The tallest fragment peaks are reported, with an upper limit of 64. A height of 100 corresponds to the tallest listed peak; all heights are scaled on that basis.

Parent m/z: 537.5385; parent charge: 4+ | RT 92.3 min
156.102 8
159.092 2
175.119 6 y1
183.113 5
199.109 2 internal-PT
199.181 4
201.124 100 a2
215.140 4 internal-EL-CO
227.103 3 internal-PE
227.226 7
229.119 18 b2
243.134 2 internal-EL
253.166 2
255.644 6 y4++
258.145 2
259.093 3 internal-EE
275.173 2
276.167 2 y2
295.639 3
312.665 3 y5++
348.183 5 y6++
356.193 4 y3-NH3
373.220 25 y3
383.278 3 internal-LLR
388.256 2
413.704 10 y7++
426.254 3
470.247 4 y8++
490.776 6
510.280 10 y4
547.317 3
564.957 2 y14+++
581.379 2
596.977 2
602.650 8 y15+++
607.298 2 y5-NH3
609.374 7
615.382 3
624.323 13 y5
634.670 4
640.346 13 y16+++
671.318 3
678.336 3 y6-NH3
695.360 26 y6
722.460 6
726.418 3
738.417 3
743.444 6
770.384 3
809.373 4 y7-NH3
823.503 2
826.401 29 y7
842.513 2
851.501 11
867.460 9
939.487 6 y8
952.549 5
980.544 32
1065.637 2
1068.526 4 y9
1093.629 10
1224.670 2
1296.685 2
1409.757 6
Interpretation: DILLRPELEEIMANHPTR
Match probability: 0.99
Competing matches: -
Modified residues: none
Elemental formula: C93H155N27O29S
Monoisotopic mass: 2146.1205 Da
Precursor mass error: +2.1 ppm
Share of listed intensity explained: 65%
Bonds covered: 12 of 17
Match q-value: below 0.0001
Taxon: Danio rerio
Observed mass: 2146.125 Da

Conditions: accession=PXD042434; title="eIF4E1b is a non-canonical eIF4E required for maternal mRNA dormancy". This one is from Danio rerio. Protein cleavage by trypsin. The spectra were recorded with HCD fragmentation.